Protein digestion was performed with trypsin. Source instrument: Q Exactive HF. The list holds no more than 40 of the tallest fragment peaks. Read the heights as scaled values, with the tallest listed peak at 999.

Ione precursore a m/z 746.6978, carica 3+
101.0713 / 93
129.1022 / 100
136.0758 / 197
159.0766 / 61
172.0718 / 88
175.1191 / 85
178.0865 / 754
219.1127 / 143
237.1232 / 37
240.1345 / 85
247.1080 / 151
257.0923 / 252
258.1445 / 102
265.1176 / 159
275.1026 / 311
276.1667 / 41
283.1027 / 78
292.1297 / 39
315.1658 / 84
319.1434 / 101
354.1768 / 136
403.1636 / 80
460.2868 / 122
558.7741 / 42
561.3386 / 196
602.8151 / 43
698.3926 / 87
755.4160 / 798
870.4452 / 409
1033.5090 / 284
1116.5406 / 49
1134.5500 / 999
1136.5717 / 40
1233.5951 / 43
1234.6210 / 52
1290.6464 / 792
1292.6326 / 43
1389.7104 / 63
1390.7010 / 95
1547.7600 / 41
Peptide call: (+42.01)-YSQGNVSAVGVTYDGHTALTR [probable, 90%]
Modifications: acetylation on the N-terminus; Chemical formula: C96H148N28O34; Calculated mass: 2237.0713 Da; Mass error: +0.1 ppm; Share of listed intensity explained: 82%; Bond coverage: 12 of 20; Precursor neutral mass: 2237.072 Da
Fragment ions:
* 175.1191 = y1
* 276.1667 = y2
* 460.2868 = y4
* 561.3386 = y5
* 698.3926 = y6
* 755.4160 = y7
* 870.4452 = y8
* 1033.5090 = y9
* 1134.5500 = y10
* 1290.6464 = y12
* 1389.7104 = y13
* 1547.7600 = y15
* 1116.5406 = y10-H2O
* 558.7741 = y10-H2O++
* 275.1026 = b2-H2O
* 403.1636 = b3-H2O
* 178.0865 = a1
* 265.1176 = a2
* 159.0766 = int. SA
* 172.0718 = int. GN
* 240.1345 = int. VSA-H2O
* 258.1445 = int. VSA
* 315.1658 = int. SAVG
* 101.0713 = Imm-Q
* 136.0758 = Imm-Y